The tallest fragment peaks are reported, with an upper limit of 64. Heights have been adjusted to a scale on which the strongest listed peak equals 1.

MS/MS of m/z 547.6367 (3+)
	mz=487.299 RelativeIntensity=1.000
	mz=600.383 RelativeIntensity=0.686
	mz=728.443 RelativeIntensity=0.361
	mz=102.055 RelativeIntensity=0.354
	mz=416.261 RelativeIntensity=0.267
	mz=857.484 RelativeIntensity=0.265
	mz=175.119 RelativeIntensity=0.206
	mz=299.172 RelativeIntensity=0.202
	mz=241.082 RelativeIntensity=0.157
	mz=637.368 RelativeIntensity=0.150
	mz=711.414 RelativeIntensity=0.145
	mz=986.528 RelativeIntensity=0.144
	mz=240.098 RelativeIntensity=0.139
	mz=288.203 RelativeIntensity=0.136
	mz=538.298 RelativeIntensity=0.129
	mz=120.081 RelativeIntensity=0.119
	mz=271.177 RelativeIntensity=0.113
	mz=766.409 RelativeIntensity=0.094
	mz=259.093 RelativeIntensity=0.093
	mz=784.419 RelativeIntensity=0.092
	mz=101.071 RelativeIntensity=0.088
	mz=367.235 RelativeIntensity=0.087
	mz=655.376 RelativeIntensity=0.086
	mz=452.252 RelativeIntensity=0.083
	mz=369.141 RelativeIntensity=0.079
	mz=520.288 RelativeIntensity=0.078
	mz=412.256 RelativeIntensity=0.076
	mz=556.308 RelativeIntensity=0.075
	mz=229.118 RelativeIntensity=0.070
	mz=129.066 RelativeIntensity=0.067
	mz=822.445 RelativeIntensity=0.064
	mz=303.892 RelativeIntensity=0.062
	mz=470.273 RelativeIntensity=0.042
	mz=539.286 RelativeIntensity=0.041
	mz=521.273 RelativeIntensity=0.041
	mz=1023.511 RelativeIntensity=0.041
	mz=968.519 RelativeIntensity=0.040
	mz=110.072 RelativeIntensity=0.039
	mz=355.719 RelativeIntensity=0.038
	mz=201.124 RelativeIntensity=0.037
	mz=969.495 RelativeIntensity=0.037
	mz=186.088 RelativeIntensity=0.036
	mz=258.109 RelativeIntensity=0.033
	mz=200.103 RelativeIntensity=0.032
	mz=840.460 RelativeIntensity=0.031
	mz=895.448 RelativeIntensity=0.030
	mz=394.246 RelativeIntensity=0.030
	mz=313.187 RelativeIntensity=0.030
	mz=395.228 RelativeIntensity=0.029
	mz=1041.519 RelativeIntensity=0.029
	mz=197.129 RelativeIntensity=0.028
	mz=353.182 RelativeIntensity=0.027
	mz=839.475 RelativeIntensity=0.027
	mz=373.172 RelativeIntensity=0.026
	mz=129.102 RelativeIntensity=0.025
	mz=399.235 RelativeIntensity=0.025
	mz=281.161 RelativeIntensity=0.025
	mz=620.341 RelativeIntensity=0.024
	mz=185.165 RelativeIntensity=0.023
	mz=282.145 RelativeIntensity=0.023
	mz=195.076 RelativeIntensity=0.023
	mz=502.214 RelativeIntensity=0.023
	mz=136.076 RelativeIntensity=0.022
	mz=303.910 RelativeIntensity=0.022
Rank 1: QGLIGSVEEQLAQLR
Confidence: confident, 99%
Mods: none
Mass error: -0.6 ppm
Order not shown by the fragments: Q1-G2, G5-S6
Ion assignments: [(101.071, "a1+"), (102.055, "E immonium"), (175.119, "y1+"), (186.088, "b2+"), (200.103, "int(AQ)"), (201.124, "int(VE-CO)"), (229.118, "int(VE)"), (240.098, "int(EQ-H2O)"), (241.082, "int(EE-H2O)"), (258.109, "int(EQ)"), (259.093, "int(EE)"), (271.177, "a3+"), (281.161, "b3-H2O+"), (282.145, "b3-NH3+"), (288.203, "y2+"), (299.172, "b3+"), (313.187, "int(QLA)"), (373.172, "int(GSVE)"), (394.246, "b4-H2O+"), (395.228, "b4-NH3+"), (399.235, "y3-NH3+"), (412.256, "b4+"), (416.261, "y3+"), (452.252, "b5-NH3+"), (470.273, "y4-NH3+"), (487.299, "y4+"), (538.298, "b6-H2O+"), (539.286, "b6-NH3+"), (556.308, "b6+"), (600.383, "y5+"), (637.368, "b7-H2O+"), (655.376, "b7+"), (711.414, "y6-NH3+"), (728.443, "y6+"), (766.409, "b8-H2O+"), (784.419, "b8+"), (839.475, "y7-H2O+"), (840.460, "y7-NH3+"), (857.484, "y7+"), (895.448, "b9-H2O+"), (968.519, "y8-H2O+"), (969.495, "y8-NH3+"), (986.528, "y8+"), (1023.511, "b10-H2O+"), (1041.519, "b10+")]

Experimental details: Derived from Homo sapiens. Conditions of this sample: material: stimulated saliva; extract: LysC and trypsin digest; method: nano-LC C18 reversed phase, Q Exactive HF, top12 DDA HCD. Fragmentation was done with HCD.